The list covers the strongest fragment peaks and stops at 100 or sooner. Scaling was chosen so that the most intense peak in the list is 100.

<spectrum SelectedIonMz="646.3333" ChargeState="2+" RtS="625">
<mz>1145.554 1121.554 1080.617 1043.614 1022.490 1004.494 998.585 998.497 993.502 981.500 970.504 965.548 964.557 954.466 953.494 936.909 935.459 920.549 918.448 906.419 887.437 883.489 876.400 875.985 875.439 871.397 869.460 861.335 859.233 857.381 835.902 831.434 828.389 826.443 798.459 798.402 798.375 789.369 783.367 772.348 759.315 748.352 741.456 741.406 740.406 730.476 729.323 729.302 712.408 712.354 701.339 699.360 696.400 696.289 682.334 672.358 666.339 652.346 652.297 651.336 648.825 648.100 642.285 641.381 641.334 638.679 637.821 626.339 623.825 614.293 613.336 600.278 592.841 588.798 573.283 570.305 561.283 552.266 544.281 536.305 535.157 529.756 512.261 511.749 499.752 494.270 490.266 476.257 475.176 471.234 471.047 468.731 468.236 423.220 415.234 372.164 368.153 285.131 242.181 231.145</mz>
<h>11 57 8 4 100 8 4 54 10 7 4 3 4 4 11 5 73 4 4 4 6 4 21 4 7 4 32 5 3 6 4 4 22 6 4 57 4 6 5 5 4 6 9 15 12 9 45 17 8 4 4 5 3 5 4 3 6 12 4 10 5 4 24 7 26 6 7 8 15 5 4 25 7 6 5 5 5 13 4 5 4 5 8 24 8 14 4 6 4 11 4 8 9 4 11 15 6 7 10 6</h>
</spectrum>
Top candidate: (+57.02)-LVSHFVEEFK
Match confidence: medium
Neutral mass: 1290.652 Da
Explained peaks: 423.220 [y3]; 552.266 [y4]; 651.336 [y5]; 798.402 [y6]; 935.459 [y7]; 468.236 [y7(2+)]; 1022.490 [y8]; 511.749 [y8(2+)]; 1121.554 [y9]; 561.283 [y9(2+)]; 494.270 [b4]; 641.334 [b5]; 740.406 [b6]; 869.460 [b7]; 998.497 [b8]; 499.752 [b8(2+)]; 1145.554 [b9]; 573.283 [b9(2+)]; 918.448 [y7-17]; 1004.494 [y8-18]; 476.257 [b4-18]; 712.408 [a6]; 637.821 [precursor-17(2+)]; 372.164 [internal SHF]; 471.234 [internal VSHF]

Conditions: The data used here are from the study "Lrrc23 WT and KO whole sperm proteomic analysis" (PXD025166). Organism: Mus musculus. Enzyme used for proteolysis: trypsin. The data come from timsTOF Pro.